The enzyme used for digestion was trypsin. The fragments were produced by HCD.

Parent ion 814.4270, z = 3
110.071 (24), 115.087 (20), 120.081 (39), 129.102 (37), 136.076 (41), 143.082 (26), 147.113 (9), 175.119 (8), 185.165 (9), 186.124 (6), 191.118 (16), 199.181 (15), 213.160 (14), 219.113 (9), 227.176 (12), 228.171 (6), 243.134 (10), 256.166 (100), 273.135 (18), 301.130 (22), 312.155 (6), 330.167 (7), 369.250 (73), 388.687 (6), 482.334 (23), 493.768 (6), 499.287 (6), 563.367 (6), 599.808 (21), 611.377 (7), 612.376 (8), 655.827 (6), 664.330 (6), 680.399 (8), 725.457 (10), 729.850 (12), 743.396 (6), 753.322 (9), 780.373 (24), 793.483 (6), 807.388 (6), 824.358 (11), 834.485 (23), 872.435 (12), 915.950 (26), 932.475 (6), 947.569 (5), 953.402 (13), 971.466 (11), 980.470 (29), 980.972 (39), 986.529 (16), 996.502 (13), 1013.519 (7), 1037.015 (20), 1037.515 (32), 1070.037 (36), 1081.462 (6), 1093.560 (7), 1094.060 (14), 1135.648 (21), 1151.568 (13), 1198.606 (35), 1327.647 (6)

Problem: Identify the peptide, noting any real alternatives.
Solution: [+43.0058]-VLLIESLATMEPDSRPELQEK (0.99)

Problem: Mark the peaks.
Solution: 256.17: b2; 369.25: b3; 980.97: y17++ M+1; 129.10: y1-H2O; 1198.61: y10; 1037.52: y18++ M+1; 980.47: y17++; 915.95: y16++; 143.08: b1; 780.37: y13++; 482.33: b4; 599.81: y10++; 1037.02: y18++; 115.09: a1; 986.53: y8; 199.18: int LL-CO; 1094.06: y19++ M+1; 872.44: y15++; 729.85: y12++; 227.18: int LL; 971.47: y17-H2O++; 243.13: int IE; 147.11: y1; 680.40: b6-H2O; 611.38: b5; 330.17: int IES; 1093.56: y19++; 312.16: int IES-H2O; 743.40: y6; 493.77: y8++; 664.33: y11++; 499.29: y4-H2O; 1327.65: y11; 793.48: b7-H2O; 228.17: a2

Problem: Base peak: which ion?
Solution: Identity of m/z 256.166: b2 - the first 2 residues (VL), charge 1+.

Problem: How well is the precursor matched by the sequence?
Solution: The m/z should be 814.4246 in theory, so the error is +3.0 ppm.

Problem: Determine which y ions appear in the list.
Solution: y1, y6, y8, y10, y11, y12, y13, y15, y16, y17, y18 and y19.

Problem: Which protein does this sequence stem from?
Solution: Proteasome adapter and scaffold protein ECM29 (ECPAS, Q5VYK3), residues 1813 to 1833.